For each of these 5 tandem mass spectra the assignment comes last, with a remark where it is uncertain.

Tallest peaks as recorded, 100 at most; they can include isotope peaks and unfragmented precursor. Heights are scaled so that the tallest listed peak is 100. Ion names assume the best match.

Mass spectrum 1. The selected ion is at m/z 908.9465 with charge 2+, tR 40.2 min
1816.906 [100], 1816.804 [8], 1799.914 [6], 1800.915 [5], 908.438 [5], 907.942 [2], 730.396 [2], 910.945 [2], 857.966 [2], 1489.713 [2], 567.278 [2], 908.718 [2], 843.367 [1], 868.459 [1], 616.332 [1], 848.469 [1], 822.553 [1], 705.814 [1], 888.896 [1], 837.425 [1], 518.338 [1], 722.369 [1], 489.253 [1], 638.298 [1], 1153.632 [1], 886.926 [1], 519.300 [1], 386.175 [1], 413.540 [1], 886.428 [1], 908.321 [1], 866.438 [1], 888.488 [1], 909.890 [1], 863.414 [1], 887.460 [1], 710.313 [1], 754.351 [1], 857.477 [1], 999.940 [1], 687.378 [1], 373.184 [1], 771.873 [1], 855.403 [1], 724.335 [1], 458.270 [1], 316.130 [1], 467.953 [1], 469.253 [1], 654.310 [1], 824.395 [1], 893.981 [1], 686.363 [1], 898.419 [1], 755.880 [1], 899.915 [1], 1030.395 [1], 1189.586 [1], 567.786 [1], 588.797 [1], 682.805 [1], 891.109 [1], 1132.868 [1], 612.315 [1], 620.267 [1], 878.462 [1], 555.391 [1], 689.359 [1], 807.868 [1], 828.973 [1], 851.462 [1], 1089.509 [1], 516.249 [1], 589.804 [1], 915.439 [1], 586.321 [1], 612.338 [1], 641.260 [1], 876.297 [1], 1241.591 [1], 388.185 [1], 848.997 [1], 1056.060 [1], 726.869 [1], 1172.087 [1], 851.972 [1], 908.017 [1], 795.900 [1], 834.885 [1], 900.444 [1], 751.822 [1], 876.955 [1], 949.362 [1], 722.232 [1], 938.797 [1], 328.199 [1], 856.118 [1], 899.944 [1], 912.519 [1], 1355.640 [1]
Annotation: none
Rank 1: no peptide assigned

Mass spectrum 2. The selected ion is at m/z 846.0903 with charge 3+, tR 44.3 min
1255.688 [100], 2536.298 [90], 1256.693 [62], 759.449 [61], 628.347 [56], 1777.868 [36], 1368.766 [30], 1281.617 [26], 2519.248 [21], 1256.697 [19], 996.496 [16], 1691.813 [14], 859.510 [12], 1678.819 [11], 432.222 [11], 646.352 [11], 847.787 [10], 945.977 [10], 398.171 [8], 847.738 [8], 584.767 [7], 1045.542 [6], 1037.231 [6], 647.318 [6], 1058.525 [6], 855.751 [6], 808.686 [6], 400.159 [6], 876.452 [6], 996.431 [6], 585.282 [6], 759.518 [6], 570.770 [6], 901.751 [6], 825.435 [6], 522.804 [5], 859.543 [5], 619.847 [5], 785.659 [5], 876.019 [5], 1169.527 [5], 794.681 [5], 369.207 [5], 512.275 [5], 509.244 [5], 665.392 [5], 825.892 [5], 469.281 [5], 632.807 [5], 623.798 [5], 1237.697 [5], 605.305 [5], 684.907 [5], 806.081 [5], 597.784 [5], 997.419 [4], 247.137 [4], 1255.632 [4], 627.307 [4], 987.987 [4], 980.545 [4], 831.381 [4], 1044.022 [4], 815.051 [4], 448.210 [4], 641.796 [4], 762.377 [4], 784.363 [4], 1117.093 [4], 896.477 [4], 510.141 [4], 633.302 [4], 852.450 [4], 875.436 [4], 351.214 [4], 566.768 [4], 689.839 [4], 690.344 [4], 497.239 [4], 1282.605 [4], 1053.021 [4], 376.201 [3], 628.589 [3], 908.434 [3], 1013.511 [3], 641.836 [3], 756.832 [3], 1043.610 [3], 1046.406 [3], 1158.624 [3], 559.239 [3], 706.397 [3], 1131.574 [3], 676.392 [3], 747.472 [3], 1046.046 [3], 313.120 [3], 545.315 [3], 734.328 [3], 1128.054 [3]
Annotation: none
Rank 1: no confident match

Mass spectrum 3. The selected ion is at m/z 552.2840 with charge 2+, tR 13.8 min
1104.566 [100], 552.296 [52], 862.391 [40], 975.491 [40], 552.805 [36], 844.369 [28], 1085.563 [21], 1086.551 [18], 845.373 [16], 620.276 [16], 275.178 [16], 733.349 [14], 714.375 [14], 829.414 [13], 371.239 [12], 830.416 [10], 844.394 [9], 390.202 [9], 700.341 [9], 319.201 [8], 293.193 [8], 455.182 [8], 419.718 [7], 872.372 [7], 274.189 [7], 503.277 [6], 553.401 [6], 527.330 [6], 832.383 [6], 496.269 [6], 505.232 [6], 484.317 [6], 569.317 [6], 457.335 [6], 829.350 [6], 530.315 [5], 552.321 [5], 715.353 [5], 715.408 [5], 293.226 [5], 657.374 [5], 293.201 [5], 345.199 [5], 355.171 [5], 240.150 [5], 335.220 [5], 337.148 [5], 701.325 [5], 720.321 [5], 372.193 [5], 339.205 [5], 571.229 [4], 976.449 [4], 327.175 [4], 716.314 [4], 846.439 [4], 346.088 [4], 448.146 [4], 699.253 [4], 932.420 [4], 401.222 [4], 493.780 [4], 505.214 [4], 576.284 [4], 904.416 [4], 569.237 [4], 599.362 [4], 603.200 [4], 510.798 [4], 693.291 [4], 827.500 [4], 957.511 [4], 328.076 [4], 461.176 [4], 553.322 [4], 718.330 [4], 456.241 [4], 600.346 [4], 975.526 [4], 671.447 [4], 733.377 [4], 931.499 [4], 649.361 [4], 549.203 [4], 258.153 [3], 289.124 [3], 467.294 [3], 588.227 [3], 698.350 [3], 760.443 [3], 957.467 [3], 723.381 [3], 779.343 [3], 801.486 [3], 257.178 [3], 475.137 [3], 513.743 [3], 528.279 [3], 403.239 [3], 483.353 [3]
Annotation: 275.178 y2 +QK | 390.202 y3 +D | 505.232 y4 +D | 733.349 y6 +ID | 862.391 y7 +E | 371.239 b3 +KLE | 484.317 b4 +I | 714.375 b6 +DD | 829.414 b7 +D | 957.467 b8 +Q | 258.153 y2-NH3 | 372.193 y3-H2O | 716.314 y6-NH3 | 844.369 y7-H2O | 467.294 b4-NH3 | 830.416 b7 isotope | 845.373 y7-H2O isotope
Rank 1: KLEIDDDQK (90%)
Mods: none; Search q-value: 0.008; Order taken from the database: K1-L2

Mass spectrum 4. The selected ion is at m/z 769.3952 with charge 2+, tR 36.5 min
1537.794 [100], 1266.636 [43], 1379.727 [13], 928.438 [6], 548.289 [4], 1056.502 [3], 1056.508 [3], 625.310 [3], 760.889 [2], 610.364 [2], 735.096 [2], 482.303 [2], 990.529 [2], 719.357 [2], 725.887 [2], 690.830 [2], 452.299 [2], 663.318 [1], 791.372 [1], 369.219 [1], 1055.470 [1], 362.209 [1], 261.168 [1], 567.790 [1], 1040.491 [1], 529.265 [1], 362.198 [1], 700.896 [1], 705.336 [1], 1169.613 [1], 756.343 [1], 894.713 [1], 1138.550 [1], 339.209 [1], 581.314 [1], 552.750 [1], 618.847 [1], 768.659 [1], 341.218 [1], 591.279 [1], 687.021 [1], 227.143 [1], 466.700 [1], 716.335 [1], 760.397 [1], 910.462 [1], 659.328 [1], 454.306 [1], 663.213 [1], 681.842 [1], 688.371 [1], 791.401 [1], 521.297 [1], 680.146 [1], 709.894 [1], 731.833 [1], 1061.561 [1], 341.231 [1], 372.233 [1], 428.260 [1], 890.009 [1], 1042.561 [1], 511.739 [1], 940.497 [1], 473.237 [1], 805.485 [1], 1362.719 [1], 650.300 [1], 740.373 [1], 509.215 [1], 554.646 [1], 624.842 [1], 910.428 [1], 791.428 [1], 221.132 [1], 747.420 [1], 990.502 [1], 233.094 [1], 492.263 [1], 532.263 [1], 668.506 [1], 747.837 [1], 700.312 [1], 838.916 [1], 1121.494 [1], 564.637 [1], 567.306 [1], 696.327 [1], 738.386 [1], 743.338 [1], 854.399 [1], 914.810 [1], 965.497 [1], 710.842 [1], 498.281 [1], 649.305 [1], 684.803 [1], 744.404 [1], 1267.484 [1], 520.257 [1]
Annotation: none
Rank 1: no reliable match

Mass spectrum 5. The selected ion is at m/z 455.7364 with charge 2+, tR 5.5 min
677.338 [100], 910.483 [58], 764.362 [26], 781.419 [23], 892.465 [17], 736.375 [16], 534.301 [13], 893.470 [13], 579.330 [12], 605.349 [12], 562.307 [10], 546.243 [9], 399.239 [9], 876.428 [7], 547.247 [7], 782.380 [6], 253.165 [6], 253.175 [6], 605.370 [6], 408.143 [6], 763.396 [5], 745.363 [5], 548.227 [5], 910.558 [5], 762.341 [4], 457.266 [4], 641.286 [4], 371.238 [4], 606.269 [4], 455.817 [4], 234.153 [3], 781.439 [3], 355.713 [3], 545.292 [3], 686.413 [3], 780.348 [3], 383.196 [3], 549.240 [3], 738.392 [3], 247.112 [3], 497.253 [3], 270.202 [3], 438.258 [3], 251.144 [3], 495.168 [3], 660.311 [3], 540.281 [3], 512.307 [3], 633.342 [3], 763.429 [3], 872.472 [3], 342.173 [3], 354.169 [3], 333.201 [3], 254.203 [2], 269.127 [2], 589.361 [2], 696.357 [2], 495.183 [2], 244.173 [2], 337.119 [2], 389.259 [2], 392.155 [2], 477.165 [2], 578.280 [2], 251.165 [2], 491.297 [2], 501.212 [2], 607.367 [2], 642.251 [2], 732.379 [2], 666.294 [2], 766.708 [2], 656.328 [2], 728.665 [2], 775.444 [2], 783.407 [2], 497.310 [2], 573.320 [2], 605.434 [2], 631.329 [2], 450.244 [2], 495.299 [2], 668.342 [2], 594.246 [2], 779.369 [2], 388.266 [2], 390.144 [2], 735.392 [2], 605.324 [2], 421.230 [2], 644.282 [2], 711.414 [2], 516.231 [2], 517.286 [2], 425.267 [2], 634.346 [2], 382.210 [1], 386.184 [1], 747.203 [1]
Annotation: 641.286 y5 | 399.239 b3 +IRE | 562.307 b4 +Y | 677.338 b5 +D | 764.362 b6 +S | 779.369 y6-H2O | 780.348 y6-NH3 | 253.165 b2-NH3 | 382.210 b3-NH3 | 660.311 b5-NH3 | 371.238 a3 | 736.375 a6 | 408.143 internal EYD
Rank 1: IREYDSK (55%); alternatively something else (45%)

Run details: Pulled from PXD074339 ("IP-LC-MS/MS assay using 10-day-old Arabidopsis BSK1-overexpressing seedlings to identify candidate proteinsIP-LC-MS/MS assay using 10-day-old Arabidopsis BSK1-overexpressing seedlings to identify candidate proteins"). The biological material was derived from Arabidopsis thaliana. Conditions of this sample: material: seedlings; time: 10 days; extract: anti-GFP immunoprecipitation. Protease: trypsin. The measurements used timsTOF Pro as the mass spectrometer and CID for fragmentation.